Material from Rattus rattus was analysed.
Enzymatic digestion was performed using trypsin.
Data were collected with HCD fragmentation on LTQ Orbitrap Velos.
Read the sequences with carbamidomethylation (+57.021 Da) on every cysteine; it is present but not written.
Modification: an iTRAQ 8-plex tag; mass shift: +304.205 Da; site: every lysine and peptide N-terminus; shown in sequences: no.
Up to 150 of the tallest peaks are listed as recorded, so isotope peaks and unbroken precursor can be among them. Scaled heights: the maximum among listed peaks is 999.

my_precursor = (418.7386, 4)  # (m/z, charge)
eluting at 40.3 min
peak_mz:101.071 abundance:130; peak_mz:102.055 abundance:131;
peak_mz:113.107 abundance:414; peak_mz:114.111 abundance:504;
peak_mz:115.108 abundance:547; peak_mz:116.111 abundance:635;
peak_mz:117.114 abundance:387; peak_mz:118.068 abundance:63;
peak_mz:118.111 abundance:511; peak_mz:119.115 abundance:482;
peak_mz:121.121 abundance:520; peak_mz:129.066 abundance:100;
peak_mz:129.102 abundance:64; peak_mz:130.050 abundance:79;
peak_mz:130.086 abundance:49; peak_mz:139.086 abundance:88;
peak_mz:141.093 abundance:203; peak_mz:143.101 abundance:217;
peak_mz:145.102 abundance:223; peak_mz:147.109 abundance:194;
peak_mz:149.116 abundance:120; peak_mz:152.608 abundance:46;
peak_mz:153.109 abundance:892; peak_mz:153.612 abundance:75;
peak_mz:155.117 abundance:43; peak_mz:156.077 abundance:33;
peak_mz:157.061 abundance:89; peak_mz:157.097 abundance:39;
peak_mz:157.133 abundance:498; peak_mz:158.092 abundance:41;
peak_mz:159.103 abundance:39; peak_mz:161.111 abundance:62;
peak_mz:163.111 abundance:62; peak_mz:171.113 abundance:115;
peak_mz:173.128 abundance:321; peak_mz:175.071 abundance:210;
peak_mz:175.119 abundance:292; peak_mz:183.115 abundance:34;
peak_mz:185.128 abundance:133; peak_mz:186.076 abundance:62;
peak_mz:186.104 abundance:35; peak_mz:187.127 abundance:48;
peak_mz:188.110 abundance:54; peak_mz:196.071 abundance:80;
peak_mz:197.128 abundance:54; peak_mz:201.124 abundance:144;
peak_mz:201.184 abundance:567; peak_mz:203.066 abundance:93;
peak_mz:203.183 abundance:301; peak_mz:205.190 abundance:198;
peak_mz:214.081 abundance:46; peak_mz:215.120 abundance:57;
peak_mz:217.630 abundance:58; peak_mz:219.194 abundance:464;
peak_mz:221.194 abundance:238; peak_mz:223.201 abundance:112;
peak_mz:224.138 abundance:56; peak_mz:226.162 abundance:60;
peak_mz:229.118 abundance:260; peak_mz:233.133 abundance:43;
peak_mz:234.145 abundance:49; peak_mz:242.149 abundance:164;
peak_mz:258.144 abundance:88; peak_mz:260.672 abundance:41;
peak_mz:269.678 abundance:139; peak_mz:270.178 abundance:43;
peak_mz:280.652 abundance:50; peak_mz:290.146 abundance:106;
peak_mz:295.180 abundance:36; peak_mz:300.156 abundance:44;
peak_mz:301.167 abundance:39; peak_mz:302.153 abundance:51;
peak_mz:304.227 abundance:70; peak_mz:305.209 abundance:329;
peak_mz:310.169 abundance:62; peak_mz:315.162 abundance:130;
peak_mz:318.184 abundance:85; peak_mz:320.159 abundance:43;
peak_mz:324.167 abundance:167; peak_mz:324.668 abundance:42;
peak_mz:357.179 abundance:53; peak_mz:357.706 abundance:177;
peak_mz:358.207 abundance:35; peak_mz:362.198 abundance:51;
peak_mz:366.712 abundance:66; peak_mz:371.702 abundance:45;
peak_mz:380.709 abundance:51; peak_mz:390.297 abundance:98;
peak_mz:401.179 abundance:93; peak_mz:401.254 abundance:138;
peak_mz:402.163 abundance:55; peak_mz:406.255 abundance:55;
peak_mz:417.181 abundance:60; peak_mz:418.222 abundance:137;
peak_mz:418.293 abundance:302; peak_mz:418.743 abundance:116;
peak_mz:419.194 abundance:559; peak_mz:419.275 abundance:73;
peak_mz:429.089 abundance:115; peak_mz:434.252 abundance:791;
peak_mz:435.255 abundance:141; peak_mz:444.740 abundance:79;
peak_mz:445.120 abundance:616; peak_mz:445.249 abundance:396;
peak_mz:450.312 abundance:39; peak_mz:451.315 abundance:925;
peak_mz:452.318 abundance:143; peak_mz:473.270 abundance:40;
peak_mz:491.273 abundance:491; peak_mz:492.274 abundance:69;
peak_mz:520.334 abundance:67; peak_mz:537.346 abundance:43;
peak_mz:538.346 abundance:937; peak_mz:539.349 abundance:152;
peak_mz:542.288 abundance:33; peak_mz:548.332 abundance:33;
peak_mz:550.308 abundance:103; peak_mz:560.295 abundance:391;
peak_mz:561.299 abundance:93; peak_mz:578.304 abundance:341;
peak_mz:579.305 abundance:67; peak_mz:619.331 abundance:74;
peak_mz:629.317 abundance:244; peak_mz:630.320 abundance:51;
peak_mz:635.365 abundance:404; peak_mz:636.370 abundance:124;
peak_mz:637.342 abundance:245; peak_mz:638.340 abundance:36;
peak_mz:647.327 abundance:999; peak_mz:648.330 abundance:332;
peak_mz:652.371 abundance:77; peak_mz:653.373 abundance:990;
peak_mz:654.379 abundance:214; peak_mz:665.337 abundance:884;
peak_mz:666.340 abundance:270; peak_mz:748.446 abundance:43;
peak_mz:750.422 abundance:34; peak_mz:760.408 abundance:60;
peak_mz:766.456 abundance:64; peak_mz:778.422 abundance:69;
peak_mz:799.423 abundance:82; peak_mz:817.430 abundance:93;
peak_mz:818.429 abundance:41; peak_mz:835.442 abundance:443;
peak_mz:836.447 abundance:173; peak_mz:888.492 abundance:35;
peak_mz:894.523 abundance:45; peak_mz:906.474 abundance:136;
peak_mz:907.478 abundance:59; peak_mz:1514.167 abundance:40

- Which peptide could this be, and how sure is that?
  1) EGSSIGAIDSK: 99%

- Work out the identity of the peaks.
  - GA-CO internal, 101.071
- imm. E, 102.055
- tag reporter, 113.107
- tag reporter, 114.111
- tag reporter, 115.108
- tag reporter, 116.111
- tag reporter, 117.114
- tag reporter, 118.111
- tag reporter, 119.115
- tag reporter, 121.121
- GA internal, 129.066
- SS-H2O internal, 157.061
- AI-CO internal, 157.133
- IG internal, 171.113
- SI-CO internal, 173.128
- SS internal, 175.071
- SI-H2O internal, 183.115
- AI internal, 185.128
- SI internal, 201.124
- DS internal, 203.066
- y1++, 226.162
- ID internal, 229.118
- IGA internal, 242.149
- SIG internal, 258.144
- y2-H2O++, 260.672
- y2++, 269.678
- y2++ iso1, 270.178
- AID internal, 300.156
- cleaved tag, 305.209
- y3-H2O++, 318.184
- GAID internal, 357.179
- a1+, 406.255
- precursor++++, 418.743
- b1+, 434.252
- b1+ iso1, 435.255
- y1+, 451.315
- y1+ iso1, 452.318
- b2+, 491.273
- b2+ iso1, 492.274
- y2-H2O+, 520.334
- y2+, 538.346
- y2+ iso1, 539.349
- a3+, 550.308
- b3-H2O+, 560.295
- b3-H2O+ iso1, 561.299
- b3+, 578.304
- b3+ iso1, 579.305
- y3-H2O+, 635.365
- y3-H2O+ iso1, 636.370
- a4+, 637.342
- a4+ iso1, 638.340
- b4-H2O+, 647.327
- b4-H2O+ iso1, 648.330
- y3+, 653.373
- y3+ iso1, 654.379
- b4+, 665.337
- b4+ iso1, 666.340
- y4-H2O+, 748.446
- a5+, 750.422
- b5-H2O+, 760.408
- y4+, 766.456
- b5+, 778.422
- b6-H2O+, 817.430
- b6-H2O+ iso1, 818.429
- b6+, 835.442
- b6+ iso1, 836.447
- y6+, 894.523
- b7+, 906.474
- b7+ iso1, 907.478

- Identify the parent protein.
  Citrate synthase, mitochondrial (Cs, Q8VHF5, Rattus norvegicus), residues 223 to 233; number of other genes with the same peptide: 1.

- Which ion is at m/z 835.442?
  The signal at m/z 835.442 corresponds to b6+, namely the first 6 residues (EGSSIG), charge 1+.

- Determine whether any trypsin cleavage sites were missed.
  Zero missed sites.